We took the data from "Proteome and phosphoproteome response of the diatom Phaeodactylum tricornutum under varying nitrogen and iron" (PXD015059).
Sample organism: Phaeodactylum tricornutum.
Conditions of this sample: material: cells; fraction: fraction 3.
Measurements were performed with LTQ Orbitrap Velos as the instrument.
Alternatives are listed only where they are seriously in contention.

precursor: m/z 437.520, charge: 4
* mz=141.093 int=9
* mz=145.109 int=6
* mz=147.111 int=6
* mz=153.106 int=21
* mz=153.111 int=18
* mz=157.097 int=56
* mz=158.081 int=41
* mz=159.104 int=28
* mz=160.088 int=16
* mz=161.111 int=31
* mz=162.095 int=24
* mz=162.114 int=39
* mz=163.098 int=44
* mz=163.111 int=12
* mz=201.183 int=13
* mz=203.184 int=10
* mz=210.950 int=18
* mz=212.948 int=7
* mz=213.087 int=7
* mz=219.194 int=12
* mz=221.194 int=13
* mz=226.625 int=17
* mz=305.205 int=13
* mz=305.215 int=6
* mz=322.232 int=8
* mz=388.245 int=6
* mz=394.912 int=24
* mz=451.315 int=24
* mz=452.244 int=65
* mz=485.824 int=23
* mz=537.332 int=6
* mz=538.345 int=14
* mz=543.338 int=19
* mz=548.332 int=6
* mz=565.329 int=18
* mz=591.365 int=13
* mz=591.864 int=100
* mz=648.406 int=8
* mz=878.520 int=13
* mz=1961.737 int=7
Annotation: 451.315 y1 +K(+304.21), 538.345 y2 +S, 485.824 y3++ +K(+304.21), 543.338 y4++ +D, 591.864 y5++ +P, 394.912 y5+++, 648.406 y6++ +L, 452.244 b1 +(+304.21)-M(+15.99), 565.329 b2 +L, 537.332 a2, 305.215 whole tag
Top candidate: (+304.21)-M(+15.99)LPDK(+304.21)SK(+304.21)
Est. probability: 99%
Molecular formula: C56[13C]21H135N18[15N]3O21S; Explained intensity: 37%; Cleavages seen: 6 of 6; Stretches of unproven order: none